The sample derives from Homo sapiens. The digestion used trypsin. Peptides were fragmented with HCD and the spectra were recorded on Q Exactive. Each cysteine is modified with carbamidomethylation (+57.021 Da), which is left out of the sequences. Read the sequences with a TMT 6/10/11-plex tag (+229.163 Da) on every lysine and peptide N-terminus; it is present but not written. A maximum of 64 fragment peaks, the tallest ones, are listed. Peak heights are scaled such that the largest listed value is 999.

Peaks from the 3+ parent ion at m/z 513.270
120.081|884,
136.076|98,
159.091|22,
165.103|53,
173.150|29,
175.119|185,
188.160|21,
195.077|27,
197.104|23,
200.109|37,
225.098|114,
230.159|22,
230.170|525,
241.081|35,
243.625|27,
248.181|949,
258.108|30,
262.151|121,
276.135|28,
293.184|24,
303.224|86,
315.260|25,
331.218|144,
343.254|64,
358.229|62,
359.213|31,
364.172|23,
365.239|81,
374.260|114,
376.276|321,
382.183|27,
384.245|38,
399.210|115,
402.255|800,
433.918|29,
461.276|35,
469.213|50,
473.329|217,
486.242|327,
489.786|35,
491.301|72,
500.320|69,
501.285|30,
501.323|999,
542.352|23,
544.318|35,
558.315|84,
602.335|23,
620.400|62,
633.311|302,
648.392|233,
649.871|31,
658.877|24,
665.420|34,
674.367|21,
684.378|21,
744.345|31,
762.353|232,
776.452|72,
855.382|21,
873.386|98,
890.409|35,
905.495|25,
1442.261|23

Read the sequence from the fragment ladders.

Since the precursor at m/z 513.270 has charge 3+, its neutral mass is 1536.788 Da.

Beginning at water plus a proton (19.018), read the y ions from the C-terminus:
y1 175.119: +156.101 = R
y2 262.151: +87.032 = S
y3 399.210: +137.059 = H
y4 486.242: +87.032 = S
y5 633.311: +147.069 = F
y6 762.353: +129.042 = E
y7 890.409: +128.056 = Q
From the last y ion to the whole peptide (MH+): 647.39 = an unassigned stretch

Reading from the N-terminal end, the b series starts at a proton (1.007):
b1 331.218: +330.211 = T with the terminal +229.16
b2 402.255: +71.037 = A
b3 501.323: +99.068 = V
b4 648.392: +147.069 = F
b5 776.452: +128.060 = Q
b6 905.495: +129.043 = E

TAVFQEFSHSR matches; calculated mass 1536.789 Da.

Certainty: secure
Labelled peaks: y1 = 175.12, y2 = 262.15, y3 = 399.21, y3++ = 200.11, y4 = 486.24, y4++ = 243.63, y5 = 633.31, y6 = 762.35, y7 = 890.41, b1 = 331.22, b2 = 402.26, b3 = 501.32, b4 = 648.39, b5 = 776.45, b6 = 905.50, y3-NH3 = 382.18, y4-NH3 = 469.21, y6-H2O = 744.35, y7-NH3 = 873.39, b2-H2O = 384.25, a1 = 303.22, a2 = 374.26, a3 = 473.33, a4 = 620.40, SH-CO internal = 197.10, SH internal = 225.10, QE internal = 258.11, FQ internal = 276.14, imm F = 120.08, whole tag = 230.17